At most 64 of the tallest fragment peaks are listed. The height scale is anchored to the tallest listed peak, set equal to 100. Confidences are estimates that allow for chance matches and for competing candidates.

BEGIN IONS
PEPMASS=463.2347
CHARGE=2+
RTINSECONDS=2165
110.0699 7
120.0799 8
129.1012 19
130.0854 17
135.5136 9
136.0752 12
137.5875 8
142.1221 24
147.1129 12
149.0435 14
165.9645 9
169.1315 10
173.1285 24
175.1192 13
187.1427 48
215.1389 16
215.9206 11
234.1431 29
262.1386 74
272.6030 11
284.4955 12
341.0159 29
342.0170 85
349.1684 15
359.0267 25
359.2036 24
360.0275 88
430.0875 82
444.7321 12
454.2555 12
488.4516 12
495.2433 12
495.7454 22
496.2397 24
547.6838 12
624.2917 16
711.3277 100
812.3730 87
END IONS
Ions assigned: y1 147.1129, y2 234.1431, y3 349.1684, y4 496.2397, y5 624.2917, y6 711.3277, y7 812.3730, b2 215.1389, y1-H2O 129.1012, y1-NH3 130.0854, a2 187.1427, Imm-F 120.0799
Top candidate: ITSQFDSK (confidence 99%)
PTMs: none | Explained intensity: 37% | Bond coverage: 7 of 7 | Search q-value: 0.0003 | Observed mass: 924.455 Da

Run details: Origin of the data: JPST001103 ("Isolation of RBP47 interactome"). Organism: Arabidopsis thaliana. Sample conditions: material: leaf; extract: anti-GFP immunoprecipitate, on-bead tryptic digest. Proteins were digested with trypsin. Instrument used: LTQ Orbitrap.